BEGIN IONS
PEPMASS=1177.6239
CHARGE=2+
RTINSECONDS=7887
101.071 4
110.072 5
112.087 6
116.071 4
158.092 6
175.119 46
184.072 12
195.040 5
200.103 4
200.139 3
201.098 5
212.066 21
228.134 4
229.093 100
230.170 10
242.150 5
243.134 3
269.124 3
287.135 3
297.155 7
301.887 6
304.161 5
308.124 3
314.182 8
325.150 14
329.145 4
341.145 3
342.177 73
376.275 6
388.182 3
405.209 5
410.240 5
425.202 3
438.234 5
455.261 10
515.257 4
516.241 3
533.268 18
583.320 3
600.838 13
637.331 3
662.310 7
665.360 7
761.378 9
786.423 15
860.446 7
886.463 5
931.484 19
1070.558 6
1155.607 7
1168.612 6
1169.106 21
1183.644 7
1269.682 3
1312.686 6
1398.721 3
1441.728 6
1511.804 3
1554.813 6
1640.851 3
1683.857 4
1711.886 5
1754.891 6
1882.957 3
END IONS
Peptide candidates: {"NNLLQAELEELRAVVEQTER": "99%"}
Modifications: none
Elemental formula: C99H168N30O36
Calculated mass: 2353.2238 Da
Mass error: +4.0 ppm
Neutral mass: 2353.233 Da
Matched peaks: 101.071 immonium Q; 112.087 immonium R-NH3; 158.092 y1-NH3+; 175.119 y1+; 200.103 int. QA; 200.139 int. NL-CO; 201.098 a2+; 212.066 b2-NH3+; 228.134 int. NL; 229.093 b2+; 242.150 int. LQ; 243.134 int. EL; 287.135 y2-NH3+; 304.161 y2+; 314.182 a3+; 325.150 b3-NH3+; 329.145 int. QAE; 342.177 b3+; 388.182 y3-NH3+; 405.209 y3+; 438.234 b4-NH3+; 455.261 b4+; 515.257 y4-H2O+; 516.241 y4-NH3+; 533.268 y4+; 583.320 b5+; 600.838 y10++; 637.331 b6-NH3+; 662.310 y5+; 665.360 y11++; 761.378 y6+; 786.423 y13++; 860.446 y7+; 886.463 y15++; 931.484 y8+; 1070.558 y9-NH3+; 1168.612 precursor-H2O++; 1169.106 precursor-NH3++; 1183.644 y10-NH3+; 1312.686 y11-NH3+; 1441.728 y12-NH3+; 1554.813 y13-NH3+; 1683.857 y14-NH3+; 1754.891 y15-NH3+; 1882.957 y16-NH3+

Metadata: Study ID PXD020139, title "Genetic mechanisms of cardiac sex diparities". The origin of the sample is Mus musculus. Recorded for this sample: material: heart; mixed conditions: sexes and strains or genotypes in one TMT set; fraction: 3. Proteins were digested with trypsin. The instrument was Q Exactive HF, and the fragmentation method was HCD.